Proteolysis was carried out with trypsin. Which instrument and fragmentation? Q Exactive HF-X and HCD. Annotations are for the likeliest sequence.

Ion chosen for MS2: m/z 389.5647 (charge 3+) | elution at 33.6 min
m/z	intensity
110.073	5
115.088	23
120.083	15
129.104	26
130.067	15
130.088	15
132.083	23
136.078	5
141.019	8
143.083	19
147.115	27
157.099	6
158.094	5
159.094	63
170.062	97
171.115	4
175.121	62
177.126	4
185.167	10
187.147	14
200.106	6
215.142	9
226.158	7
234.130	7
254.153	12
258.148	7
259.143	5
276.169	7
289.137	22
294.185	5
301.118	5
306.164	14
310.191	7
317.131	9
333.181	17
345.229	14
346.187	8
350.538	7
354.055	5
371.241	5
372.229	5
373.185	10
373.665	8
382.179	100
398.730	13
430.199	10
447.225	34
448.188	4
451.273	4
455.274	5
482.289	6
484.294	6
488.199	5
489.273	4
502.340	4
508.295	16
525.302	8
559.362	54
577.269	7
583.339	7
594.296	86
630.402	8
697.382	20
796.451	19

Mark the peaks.
- y1 +R, 175.121
- y3 +GI, 345.229
- y4 +H, 482.289
- y5 +T, 583.339
- y6 +N, 697.382
- y7 +V, 796.451
- y7++, 398.730
- y8++ +I, 455.274
- b2 +VG, 157.099
- b3 +T, 258.148
- y1-NH3, 158.094
- y10-H2O++, 525.302
- a2, 129.104
- imm. H, 110.073

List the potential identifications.
VGTIVNTHGIR, probability 0.99

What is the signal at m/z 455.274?
The ion y8++ gives the peak at m/z 455.274; it corresponds to the last 8 residues (IVNTHGIR), charge 2+.

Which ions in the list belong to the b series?
b2 and b3.

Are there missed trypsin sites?
Missed sites: 0.

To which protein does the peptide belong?
Ribosome maturation factor RimM (rimM, A0AB35FYF3, Leuconostoc gelidum), residues 10 to 20; the same sequence is also encoded elsewhere (other genes: 1).